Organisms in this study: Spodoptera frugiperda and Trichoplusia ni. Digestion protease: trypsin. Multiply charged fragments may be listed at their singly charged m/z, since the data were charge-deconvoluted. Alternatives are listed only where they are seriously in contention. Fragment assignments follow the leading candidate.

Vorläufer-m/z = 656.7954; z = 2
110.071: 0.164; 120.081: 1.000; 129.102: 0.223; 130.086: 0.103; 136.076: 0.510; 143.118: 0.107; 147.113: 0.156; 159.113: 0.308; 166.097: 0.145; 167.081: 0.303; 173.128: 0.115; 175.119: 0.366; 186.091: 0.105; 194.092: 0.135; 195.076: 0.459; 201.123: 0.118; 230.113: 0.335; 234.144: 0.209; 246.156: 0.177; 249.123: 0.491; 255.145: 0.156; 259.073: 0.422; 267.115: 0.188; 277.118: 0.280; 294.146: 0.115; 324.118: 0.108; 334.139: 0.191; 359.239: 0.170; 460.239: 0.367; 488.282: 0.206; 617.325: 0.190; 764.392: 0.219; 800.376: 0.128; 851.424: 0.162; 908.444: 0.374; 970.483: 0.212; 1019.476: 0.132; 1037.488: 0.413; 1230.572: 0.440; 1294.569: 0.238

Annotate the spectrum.
175.119 y1; 246.156 y2; 359.239 y3; 488.282 y4; 617.325 y5; 764.392 y6; 851.424 y7; 908.444 y8; 1037.488 y9; 1019.476 y9-H2O; 259.073 b2-NH3; 120.081 Imm-F

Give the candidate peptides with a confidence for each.
QM[Oxidation]EGSFEEIAR, probability 99%